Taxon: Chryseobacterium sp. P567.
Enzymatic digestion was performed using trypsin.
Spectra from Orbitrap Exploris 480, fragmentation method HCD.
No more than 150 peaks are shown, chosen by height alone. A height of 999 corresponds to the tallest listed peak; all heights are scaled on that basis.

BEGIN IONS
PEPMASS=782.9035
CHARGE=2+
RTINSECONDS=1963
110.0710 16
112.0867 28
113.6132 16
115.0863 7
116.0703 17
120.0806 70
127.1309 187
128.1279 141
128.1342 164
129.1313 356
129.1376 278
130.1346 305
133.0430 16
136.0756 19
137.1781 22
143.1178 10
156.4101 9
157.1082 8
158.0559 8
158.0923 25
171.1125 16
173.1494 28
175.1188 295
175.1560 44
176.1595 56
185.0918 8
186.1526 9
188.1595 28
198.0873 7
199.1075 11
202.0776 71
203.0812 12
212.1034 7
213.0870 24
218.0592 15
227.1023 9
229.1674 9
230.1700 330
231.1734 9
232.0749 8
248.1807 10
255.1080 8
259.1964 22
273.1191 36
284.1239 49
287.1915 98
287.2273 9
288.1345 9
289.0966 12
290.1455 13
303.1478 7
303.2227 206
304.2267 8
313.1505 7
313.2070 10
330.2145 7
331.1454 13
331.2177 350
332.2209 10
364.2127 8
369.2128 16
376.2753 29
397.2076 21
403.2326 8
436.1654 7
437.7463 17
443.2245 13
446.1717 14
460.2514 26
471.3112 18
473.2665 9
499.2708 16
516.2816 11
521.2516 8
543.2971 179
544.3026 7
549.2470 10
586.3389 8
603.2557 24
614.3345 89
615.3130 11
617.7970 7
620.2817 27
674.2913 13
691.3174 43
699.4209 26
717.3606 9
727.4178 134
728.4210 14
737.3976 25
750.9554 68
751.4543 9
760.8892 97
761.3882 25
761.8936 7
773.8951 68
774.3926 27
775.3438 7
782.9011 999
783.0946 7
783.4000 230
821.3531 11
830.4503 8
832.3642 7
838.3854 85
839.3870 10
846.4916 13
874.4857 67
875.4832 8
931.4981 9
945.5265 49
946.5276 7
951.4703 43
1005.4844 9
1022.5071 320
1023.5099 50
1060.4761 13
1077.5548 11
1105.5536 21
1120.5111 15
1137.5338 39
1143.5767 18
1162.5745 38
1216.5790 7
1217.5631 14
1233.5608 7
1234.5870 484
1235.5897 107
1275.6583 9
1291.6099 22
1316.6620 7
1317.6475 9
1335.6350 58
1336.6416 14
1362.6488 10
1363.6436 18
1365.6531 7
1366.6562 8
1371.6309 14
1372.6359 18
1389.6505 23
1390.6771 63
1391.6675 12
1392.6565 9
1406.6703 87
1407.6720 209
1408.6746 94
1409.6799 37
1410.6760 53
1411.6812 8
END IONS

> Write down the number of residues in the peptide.
12 amino acid residues.

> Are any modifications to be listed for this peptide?
Yes, it carries a TMT 6/10/11-plex tag on the N-terminus and carbamidomethylation on C8.

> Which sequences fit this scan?
[TMT6plex]-TPDAIFAC[Carbamidomethyl]GIDR [firm]

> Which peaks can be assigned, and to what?
immonium R-NH3	112.0867
immonium F	120.0806
reporter ion	127.1309
reporter ion	128.1279
reporter ion	128.1342
reporter ion	129.1313
reporter ion	129.1376
reporter ion	130.1346
immonium C(cam)	133.0430
internal-GI-CO	143.1178
y1-H2O	157.1082
y1-NH3	158.0923
internal-GI	171.1125
y1	175.1188
internal-PD-CO	185.0918
internal-PD	213.0870
internal-C[Carbamidomethyl]G	218.0592
tag ion	230.1700
tag ion iso1	231.1734
internal-AC[Carbamidomethyl]	232.0749
y2-NH3	273.1191
internal-PDA	284.1239
internal-AC[Carbamidomethyl]G	289.0966
y2	290.1455
a1	303.2227
a1 iso1	304.2267
internal-C[Carbamidomethyl]GI	331.1454
b1	331.2177
b1 iso1	332.2209
internal-PDAI	397.2076
y3	403.2326
internal-FAC[Carbamidomethyl]G	436.1654
y4-NH3	443.2245
internal-C[Carbamidomethyl]GID	446.1717
y4	460.2514
b3	543.2971
b3 iso1	544.3026
a4	586.3389
y5-NH3	603.2557
b4	614.3345
internal-PDAIFA	615.3130
y11^2	617.7970
y5	620.2817
y6-NH3	674.2913
y6	691.3174
a5	699.4209
b5	727.4178
b5 iso1	728.4210
p-H2O^2	773.8951
p-H2O^2 iso1	774.3926
p^2	782.9011
p^2 iso1	783.4000
y7-NH3	821.3531
y7	838.3854
y7 iso1	839.3870
a6	846.4916
b6	874.4857
b6 iso1	875.4832
b7	945.5265
b7 iso1	946.5276
y8	951.4703
y9-NH3	1005.4844
y9	1022.5071
y9 iso1	1023.5099
a8	1077.5548
b8	1105.5536
y10-NH3	1120.5111
y10	1137.5338
b9	1162.5745
y11-H2O	1216.5790
y11-NH3	1217.5631
y11	1234.5870
y11 iso1	1235.5897
b10	1275.6583
b11	1390.6771

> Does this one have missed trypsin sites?
Count: 0.

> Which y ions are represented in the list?
y1, y2, y3, y4, y5, y6, y7, y8, y9, y10 and y11.

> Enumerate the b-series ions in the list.
b1, b3, b4, b5, b6, b7, b8, b9, b10 and b11.